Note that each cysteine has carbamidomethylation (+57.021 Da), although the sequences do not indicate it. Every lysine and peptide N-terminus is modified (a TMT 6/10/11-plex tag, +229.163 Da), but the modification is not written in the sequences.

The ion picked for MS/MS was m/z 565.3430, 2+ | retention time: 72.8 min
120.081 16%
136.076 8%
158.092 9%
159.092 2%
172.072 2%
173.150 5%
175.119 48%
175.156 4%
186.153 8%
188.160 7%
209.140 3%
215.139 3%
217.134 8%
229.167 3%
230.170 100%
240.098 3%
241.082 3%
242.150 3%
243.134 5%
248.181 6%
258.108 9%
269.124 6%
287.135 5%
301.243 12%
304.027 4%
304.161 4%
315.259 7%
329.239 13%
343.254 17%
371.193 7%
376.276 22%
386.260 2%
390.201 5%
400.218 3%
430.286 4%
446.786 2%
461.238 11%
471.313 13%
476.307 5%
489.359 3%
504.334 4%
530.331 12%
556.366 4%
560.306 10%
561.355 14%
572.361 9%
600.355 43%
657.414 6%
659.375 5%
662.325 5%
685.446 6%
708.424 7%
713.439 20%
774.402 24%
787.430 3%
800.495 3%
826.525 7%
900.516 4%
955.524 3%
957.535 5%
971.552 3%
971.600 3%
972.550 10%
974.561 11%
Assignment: LQELLER
How sure: 50%
Also possible: LQEILER, probability 50%
Peak identities for the first candidate: tag ion at 230.170, y1 at 175.119, b3 at 600.355, b4 at 713.439, b1 at 343.254, b2 at 471.313, y4 at 530.331, a3 at 572.361, y1-NH3 at 158.092, internal QEL at 371.193, a1 at 315.259, b5 at 826.525, a4 at 685.446, y2-NH3 at 287.135, y5 at 659.375, y2 at 304.161, y6 at 787.430, y3-NH3 at 400.218

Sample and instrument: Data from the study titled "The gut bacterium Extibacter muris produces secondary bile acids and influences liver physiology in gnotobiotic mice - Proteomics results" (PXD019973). Species: Mus musculus. Experimental condition: material: liver. The peptides come from proteins digested with trypsin. Data acquired on Q Exactive HF.